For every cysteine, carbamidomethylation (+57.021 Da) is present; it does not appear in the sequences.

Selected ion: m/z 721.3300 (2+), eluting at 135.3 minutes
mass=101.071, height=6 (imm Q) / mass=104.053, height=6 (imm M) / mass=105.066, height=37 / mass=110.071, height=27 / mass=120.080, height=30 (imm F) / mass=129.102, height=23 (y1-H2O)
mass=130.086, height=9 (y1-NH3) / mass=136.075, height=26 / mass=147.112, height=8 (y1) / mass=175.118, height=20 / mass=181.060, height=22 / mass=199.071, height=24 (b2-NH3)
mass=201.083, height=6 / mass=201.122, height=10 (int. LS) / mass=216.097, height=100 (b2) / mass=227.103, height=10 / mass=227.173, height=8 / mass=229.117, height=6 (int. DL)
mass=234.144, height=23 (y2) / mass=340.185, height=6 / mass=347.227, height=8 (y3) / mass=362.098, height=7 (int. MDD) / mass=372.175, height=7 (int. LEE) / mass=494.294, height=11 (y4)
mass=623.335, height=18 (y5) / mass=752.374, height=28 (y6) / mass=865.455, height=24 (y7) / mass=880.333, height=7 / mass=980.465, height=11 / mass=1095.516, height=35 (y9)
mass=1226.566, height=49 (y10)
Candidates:
* SQMDDLEEFLSK (confident, 99%)
Modified residues: none
Elemental formula: C61H96N14O24S
Theoretical neutral mass: 1440.6443 Da
Precursor error: +0.8 ppm
Intensity explained: 71%
Order not shown by the fragments: S1-Q2

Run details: enzyme=trypsin. Mass spectrometer used: Q Exactive Plus.